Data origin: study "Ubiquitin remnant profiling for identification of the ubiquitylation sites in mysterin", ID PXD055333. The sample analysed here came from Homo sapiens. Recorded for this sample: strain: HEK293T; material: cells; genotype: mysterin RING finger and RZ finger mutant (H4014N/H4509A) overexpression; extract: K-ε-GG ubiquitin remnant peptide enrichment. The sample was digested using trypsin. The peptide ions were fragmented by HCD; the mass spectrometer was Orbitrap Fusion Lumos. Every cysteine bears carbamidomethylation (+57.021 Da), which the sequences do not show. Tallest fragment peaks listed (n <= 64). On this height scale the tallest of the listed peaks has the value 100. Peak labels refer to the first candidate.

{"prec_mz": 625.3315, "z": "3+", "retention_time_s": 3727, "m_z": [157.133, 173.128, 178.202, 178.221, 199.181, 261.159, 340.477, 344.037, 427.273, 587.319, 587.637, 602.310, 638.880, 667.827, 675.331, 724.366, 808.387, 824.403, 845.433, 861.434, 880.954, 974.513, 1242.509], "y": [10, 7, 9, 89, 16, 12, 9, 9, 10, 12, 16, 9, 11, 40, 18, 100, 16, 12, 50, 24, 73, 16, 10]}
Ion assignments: 602.310 [y10++]; 667.827 [y11++ +M]; 724.366 [y12++ +L]; 845.433 [y13++ +K[GG]]; 880.954 [y14++ +A]; 587.637 [y14+++]; 427.273 [b3 +IAK[GG]]; 157.133 [a2]
Top candidate: IAK[GG]LMADVVEEETRR, 90%
Calculated mass: 1872.9727 Da; Bond coverage: 5 of 14; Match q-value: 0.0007; Protein match: mRNA-decapping enzyme 1A (DCP1A, Q9NPI6); Location: 118-132; Order not shown by the fragments: A6-R15